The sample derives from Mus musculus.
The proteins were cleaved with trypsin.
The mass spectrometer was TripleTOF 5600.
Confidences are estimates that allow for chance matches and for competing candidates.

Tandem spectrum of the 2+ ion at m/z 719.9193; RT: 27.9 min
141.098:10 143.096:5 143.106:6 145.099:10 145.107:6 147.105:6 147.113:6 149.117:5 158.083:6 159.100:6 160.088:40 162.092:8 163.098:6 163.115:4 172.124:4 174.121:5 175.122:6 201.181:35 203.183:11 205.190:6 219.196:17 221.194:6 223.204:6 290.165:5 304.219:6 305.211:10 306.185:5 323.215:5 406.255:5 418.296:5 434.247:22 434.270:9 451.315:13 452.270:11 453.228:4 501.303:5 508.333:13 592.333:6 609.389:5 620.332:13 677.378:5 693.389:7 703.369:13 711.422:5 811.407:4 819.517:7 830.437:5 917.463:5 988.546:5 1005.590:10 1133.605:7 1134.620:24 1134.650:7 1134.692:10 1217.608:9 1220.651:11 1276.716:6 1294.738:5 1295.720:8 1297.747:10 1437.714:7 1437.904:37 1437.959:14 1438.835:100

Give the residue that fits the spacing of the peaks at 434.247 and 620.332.
Spacing 186.085 -> tryptophan (W), residue mass 186.079.

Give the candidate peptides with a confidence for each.
[iTRAQ8plex]-EWTPLGK[iTRAQ8plex]
ID confidence: 0.95

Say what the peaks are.
p+	1438.84
b1+	434.25
b2+	620.33
b3-H2O+	703.37
y1+	451.32
y2+	508.33
y6+	1005.59
intact tag	305.21
y5+	819.52
a3+	693.39
a2+	592.33
b6+	988.55
a1+	406.26
p-NH3++	711.42